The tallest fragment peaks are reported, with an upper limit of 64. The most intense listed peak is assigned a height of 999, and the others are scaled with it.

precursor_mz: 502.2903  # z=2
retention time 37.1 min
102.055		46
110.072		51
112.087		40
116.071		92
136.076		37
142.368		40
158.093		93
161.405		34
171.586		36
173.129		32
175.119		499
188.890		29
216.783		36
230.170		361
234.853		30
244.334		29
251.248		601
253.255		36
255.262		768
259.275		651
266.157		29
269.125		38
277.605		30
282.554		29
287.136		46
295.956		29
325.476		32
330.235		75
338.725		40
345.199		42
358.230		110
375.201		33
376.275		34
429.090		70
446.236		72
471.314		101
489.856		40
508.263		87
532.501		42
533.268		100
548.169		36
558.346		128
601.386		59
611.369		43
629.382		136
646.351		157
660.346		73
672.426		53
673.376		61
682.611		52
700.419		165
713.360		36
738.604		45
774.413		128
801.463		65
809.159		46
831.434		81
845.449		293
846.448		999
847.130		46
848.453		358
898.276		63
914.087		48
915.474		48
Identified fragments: {"y1": 175.12, "y3": 375.20, "y4": 446.24, "y5": 533.27, "y6": 646.35, "b1": 358.23, "b2": 471.31, "b3": 558.35, "b4": 629.38, "b5": 700.42, "y1-NH3": 158.09, "y2-NH3": 287.14, "b4-H2O": 611.37, "a1": 330.24, "a4": 601.39, "a5": 672.43, "imm E": 102.06, "imm R-NH3": 112.09, "intact tag": 230.17}
Match: [TMT6plex]-QISAAER
Assignment confidence: 99%
PTMs: a TMT 6/10/11-plex tag on the N-terminus | Molecular formula: C39[13C]4H75N12[15N]O14 | Cleavages seen: 6 of 6 | Species: Mytilus galloprovincialis

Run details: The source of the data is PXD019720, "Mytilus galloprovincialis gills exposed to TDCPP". The biological material was derived from Mytilus galloprovincialis. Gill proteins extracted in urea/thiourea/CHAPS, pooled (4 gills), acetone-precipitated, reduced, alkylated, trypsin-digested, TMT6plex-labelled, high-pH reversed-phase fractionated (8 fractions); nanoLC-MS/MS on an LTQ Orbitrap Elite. enzyme=trypsin. The experiment used LTQ Orbitrap Elite as its mass spectrometer.